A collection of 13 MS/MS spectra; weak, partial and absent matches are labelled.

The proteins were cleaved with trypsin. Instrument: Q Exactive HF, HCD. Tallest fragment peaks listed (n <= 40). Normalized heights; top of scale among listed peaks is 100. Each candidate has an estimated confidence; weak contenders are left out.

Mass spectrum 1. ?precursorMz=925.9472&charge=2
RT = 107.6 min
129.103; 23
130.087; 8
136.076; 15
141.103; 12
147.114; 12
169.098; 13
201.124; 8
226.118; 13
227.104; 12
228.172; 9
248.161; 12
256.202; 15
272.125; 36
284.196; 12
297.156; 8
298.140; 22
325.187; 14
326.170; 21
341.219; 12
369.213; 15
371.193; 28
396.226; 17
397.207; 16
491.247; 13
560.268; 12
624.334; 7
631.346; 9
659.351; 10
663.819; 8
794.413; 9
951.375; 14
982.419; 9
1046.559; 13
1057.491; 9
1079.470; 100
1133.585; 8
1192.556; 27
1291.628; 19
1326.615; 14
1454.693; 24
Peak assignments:
147.114,y1 +K
491.247,y5
129.103,y1-H2O
130.087,y1-NH3
201.124,a2
Sequence: DIQMTQ(deam)SPSSLAVSAGEK at M+1
Confidence in the match: 0.25
Alternatives: DIQ(deam)MTQSPSSLAVSAGEK at M+1 - 0.15; NIMMTQSPSSLAVSAGEK - 0.15; anything else - 0.45

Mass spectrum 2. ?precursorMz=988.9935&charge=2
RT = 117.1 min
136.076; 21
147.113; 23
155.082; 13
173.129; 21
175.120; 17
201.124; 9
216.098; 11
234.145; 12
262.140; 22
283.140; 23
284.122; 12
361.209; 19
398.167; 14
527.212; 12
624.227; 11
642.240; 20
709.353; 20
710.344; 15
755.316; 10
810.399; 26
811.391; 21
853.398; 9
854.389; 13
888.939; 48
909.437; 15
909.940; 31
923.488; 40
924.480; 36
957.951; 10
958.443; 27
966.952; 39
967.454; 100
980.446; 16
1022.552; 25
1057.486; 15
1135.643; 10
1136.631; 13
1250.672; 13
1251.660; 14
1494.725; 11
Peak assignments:
147.113,y1 +K
262.140,y2 +D
361.209,y3 +V
709.353,y6 +GYQ
810.399,y7 +T
923.488,y8 +L
1022.552,y9 +V
1135.643,y10 +L
1250.672,y11 +D
1494.725,y13 +N(deam)E
888.939,y16²⁺ +PGQ
201.124,b2 +SL
173.129,a2
283.140,int PGQ
398.167,int PGQN(deam)
527.212,int PGQN(deam)E
642.240,int PGQN(deam)ED
136.076,immonium Y
Sequence: SLPGQN(deam)EDLVLTGYQVDK
Confidence in the match: 0.90
Alternatives: SLPGQ(deam)NEDLVLTGYQVDK - 0.05
The peaks do not settle the modification site.
Molecular formula: C86H137N21O32 | Organism: Homo sapiens

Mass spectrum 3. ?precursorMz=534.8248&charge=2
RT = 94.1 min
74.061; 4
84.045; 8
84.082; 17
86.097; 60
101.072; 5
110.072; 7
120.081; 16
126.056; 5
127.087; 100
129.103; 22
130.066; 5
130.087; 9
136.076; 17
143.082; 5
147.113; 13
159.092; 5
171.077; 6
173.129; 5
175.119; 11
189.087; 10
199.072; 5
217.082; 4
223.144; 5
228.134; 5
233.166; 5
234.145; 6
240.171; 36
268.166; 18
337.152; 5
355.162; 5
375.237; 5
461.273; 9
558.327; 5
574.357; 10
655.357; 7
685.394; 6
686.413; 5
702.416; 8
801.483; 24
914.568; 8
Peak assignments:
147.113,y1 +K
461.273,y5
574.357,y6 +L
702.416,y7 +Q
801.483,y8 +V
914.568,y9 +L
268.166,b3 +GPL
129.103,y1-H2O
130.087,y1-NH3
685.394,y7-NH3
127.087,a2
240.171,a3
228.134,int VQ
84.045,immonium Q-NH3
84.082,immonium K-NH3
86.097,immonium L/I
101.072,immonium Q
Sequence: GPLVQLGGSLK
Confidence in the match: 0.99
Alternatives: nothing close
Molecular formula: C48H85N13O14

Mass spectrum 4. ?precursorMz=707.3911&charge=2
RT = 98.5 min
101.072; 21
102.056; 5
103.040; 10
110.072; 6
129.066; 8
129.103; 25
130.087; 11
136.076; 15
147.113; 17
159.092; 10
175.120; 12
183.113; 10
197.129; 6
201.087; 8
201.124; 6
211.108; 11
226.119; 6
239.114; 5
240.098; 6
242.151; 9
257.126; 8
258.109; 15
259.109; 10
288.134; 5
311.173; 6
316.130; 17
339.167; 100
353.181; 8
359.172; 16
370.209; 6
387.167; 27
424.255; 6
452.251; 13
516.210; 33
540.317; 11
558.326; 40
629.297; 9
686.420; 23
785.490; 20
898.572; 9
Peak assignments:
147.113,y1 +K
558.326,y6
686.420,y7 +K
785.490,y8 +V
898.572,y9 +L
259.109,b2 +(carb)-QS
316.130,b3 +G
387.167,b4 +A
516.210,b5 +E
629.297,b6 +L
129.103,y1-H2O
130.087,y1-NH3
540.317,y6-H2O
288.134,a3
359.172,a4
226.119,int PGA
240.098,int GAE-H2O
258.109,int GAE
101.072,immonium Q
102.056,immonium E
Sequence: (carb)-QSGAELVKPGASVK
Confidence in the match: 0.90
Alternatives: nothing close
Molecular formula: C60H104N18O21

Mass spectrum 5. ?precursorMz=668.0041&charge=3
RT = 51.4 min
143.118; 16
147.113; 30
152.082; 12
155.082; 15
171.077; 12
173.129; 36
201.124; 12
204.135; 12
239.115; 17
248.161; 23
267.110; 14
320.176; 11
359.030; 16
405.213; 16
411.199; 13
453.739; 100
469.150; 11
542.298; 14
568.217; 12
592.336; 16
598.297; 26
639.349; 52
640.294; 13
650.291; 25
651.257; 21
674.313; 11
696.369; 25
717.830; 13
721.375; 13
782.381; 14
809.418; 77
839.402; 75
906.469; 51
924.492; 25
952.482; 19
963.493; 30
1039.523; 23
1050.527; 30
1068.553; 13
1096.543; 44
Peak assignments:
147.113,y1 +K
248.161,y2 +T
952.482,y8
1050.527,b9
411.199,y7-NH3²⁺
Sequence: VKDFFDAARNNQ(deam)SLFTK
Confidence in the match: 0.10
Alternatives: VKDFFDAARN(deam)NQSLFTK - 0.10; VKDFFDAARNN(deam)QSLFTK - 0.05; anything else - 0.75
The peaks do not settle the modification site.

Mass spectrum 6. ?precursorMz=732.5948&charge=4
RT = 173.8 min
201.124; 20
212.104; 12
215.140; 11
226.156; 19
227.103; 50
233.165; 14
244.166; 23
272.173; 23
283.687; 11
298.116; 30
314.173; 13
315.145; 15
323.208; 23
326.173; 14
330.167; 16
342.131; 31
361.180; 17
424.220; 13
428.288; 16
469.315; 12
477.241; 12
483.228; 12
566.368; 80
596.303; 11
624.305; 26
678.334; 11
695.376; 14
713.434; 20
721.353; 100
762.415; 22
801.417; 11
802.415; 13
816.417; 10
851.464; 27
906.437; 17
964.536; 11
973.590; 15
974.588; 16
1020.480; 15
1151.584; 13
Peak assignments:
424.220,y3 +NYK
361.180,y6²⁺ +PAE
906.437,y8 +GQ
1020.480,y9 +N
215.140,b2 +IT
330.167,b3 +D
477.241,b4 +F
624.305,b5 +F
721.353,b6 +P
342.131,int PED
Sequence: ITDFFPEDITVEWQWNGQPAENYK
Confidence in the match: 0.90
Alternatives: nothing close
Molecular formula: C136H187N31O42

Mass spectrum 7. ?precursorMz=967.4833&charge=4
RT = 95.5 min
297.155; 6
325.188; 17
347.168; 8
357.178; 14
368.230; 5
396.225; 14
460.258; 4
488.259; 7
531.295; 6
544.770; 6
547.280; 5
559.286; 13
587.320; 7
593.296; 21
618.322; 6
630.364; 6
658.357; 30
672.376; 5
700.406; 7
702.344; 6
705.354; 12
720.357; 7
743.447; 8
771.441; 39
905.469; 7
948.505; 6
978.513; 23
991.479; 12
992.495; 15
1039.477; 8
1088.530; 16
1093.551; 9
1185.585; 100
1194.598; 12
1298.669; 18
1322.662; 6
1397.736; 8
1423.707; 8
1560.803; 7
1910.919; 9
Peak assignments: no assignments
Sequence: no reliable match

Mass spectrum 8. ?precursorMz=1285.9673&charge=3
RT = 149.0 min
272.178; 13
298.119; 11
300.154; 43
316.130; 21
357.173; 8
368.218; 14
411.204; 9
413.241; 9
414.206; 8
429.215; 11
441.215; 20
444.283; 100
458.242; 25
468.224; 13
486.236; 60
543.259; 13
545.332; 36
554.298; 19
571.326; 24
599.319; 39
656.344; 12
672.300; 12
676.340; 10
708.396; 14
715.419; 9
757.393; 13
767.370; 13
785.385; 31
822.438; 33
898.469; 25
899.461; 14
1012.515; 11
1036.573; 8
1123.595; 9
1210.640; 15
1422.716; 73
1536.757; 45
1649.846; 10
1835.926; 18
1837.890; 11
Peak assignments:
444.283,y4
545.332,y5 +T
708.396,y6 +Y
822.438,y7 +N
1036.573,y9 +TI
1123.595,y10 +S
1210.640,y11 +S
300.154,int IGE
411.204,int EWI-H2O
413.241,int IGEI
429.215,int EWI
486.236,int EWIG
Sequence: YWMSWARQAPGKGQEWIGEINPGSSTINYTPSLK at M+3
Confidence in the match: 0.55
Alternatives: anything else - 0.45

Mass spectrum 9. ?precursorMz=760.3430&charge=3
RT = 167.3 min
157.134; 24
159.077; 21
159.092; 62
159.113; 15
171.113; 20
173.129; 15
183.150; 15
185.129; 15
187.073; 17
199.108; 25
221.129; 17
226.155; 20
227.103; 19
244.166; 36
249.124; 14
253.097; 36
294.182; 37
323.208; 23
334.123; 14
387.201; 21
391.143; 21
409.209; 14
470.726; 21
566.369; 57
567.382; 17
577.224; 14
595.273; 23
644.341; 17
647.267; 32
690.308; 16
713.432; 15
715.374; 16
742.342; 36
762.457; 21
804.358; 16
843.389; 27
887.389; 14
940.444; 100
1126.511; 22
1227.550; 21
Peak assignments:
294.182,y2 +FK
409.209,y3 +D
595.273,y5 +AD
334.123,b2 +WM(ox)
391.143,b3 +G
577.224,b4 +W
690.308,b5 +I
804.358,b6 +N
887.389,b7-H2O
159.092,immonium W
Sequence: WM(ox)GWINTETGEPTYADDFK at M+2
Confidence in the match: 0.65
Alternatives: W(ox)MGWINTETGEPTYADDFK at M+2 - 0.15; anything else - 0.20
The peaks do not settle the modification site.

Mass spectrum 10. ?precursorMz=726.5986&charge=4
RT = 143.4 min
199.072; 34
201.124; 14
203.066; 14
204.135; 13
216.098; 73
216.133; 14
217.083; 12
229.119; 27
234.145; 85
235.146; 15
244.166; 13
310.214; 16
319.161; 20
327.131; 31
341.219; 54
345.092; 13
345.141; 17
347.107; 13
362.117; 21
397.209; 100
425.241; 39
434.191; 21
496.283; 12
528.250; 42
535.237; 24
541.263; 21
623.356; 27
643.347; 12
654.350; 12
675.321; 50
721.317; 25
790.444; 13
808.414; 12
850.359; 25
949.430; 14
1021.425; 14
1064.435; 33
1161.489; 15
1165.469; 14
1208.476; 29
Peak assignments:
244.166,y2 +PK
341.219,y3 +P
235.146,y4²⁺ +Q
623.356,y6 +PG
808.414,y13²⁺
Sequence: ASESVEYYGTSLMQWYQQKPGQPPK at M+1
Confidence in the match: 0.60
Alternatives: anything else - 0.40

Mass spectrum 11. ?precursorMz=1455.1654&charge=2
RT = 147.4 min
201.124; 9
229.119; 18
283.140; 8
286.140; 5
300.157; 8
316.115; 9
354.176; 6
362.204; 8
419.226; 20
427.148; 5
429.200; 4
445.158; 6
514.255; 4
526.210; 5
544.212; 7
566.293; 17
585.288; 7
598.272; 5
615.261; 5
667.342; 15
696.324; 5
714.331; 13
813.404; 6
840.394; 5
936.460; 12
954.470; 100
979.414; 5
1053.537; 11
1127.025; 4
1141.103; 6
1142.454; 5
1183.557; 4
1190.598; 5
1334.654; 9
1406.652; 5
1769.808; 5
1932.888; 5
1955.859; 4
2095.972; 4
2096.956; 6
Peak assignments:
362.204,y4
419.226,y5 +G
566.293,y6 +F
667.342,y7 +T
1127.025,y20²⁺
1183.557,y21²⁺ +L
229.119,b2 +VE
300.157,b3 +A
429.200,b4 +E
714.331,b7 +DLG
813.404,b8 +V
526.210,b5-H2O
696.324,b7-H2O
201.124,a2
286.140,int DLG
316.115,int AED
445.158,int EAED
Sequence: VEAEDLGVYYC(cam)FQGS(fo)HVPYTFGGGTK
Confidence in the match: 0.35
Alternatives: anything else - 0.65

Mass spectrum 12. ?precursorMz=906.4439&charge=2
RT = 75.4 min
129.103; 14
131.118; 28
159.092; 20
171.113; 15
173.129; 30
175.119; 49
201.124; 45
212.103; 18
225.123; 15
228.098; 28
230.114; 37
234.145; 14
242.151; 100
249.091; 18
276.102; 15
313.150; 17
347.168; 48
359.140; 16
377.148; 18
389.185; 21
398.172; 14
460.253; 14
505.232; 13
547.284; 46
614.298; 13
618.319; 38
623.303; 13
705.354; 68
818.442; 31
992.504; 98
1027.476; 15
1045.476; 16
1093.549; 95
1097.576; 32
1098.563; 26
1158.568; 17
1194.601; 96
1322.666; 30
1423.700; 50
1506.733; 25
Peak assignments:
175.119,y1 +R
347.168,y3 +GD
460.253,y4 +L
547.284,y5 +S
618.319,y6 +A
705.354,y7 +S
818.442,y8 +L
992.504,y10 +SS
1093.549,y11 +T
1194.601,y12 +T
1322.666,y13 +Q
1423.700,y14 +T
242.151,b2 +IQ
389.185,b3 +M(ox)
1506.733,y15-CH4SO
225.123,b2-NH3
171.113,int LG
173.129,int SL-CO
201.124,int SL
212.103,int TQ-H2O
230.114,int TQ
249.091,int M(ox)T
276.102,int QM(ox)
359.140,int QM(ox)T-H2O
377.148,int QM(ox)T
Sequence: IQM(ox)TQTTSSLSASLGDR
Confidence in the match: 0.99
Alternatives: nothing close
Molecular formula: C72H126N22O30S

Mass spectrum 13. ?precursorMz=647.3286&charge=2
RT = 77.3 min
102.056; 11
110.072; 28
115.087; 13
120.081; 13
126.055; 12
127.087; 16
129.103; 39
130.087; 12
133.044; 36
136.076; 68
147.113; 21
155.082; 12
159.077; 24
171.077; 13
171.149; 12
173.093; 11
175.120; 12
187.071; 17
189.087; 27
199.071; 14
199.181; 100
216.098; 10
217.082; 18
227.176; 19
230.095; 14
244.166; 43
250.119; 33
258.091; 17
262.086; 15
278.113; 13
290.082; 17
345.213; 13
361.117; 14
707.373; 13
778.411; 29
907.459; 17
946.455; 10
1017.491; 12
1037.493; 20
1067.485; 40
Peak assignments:
147.113,y1 +K
244.166,y2 +P
345.213,y3 +T
707.373,y6 +TNF
778.411,y7 +A
907.459,y8 +E
1067.485,y9 +C(cam)
227.176,b2 +LI
129.103,y1-H2O
130.087,y1-NH3
199.181,a2
361.117,int C(cam)EA
102.056,immonium E
120.081,immonium F
133.044,immonium C(cam)
Sequence: LIC(cam)EATNFTPK
Confidence in the match: 0.99
Alternatives: nothing close
Molecular formula: C57H92N14O18S